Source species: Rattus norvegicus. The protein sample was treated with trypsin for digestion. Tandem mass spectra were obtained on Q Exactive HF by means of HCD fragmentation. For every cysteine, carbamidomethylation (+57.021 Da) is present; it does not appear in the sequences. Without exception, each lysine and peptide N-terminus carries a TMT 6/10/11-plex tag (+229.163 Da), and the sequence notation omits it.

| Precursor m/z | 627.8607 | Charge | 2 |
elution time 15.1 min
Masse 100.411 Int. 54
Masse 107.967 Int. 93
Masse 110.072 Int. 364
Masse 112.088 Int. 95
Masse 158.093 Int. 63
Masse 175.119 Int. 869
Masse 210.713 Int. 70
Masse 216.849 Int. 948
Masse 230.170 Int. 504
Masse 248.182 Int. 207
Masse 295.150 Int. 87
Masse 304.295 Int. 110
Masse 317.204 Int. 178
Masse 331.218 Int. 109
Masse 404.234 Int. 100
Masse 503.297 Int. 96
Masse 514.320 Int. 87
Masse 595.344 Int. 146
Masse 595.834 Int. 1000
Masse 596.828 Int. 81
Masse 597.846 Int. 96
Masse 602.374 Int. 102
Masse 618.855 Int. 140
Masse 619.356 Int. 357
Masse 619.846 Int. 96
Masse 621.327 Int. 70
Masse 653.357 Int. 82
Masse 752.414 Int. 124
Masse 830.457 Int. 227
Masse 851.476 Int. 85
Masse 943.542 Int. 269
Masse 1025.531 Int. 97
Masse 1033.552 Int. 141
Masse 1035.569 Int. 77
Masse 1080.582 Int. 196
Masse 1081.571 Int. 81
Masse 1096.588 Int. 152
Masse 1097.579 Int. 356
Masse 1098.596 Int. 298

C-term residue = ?
It is arginine (R).

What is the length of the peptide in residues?
It contains 10 residues.

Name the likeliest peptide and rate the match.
{"SSVVGGNLHR": "99%"}

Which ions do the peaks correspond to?
H immonium = 110.072, R-17 immonium = 112.088, y1-17 = 158.093, y1 = 175.119, intact tag = 230.170, y2-17 = 295.150, b1 = 317.204, b2 = 404.234, b3 = 503.297, b4 = 602.374, p-18(2+) = 618.855, p-17(2+) = 619.356, y6 = 653.357, y7 = 752.414, b7 = 830.457, y8 = 851.476, b8 = 943.542, b9 = 1080.582

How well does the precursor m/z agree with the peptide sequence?
The calculated m/z equals 627.8594; accordingly, the error equals +2.0 ppm.

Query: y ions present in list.
y1, y6, y7 and y8.

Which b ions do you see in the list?
b1, b2, b3, b4, b7, b8 and b9.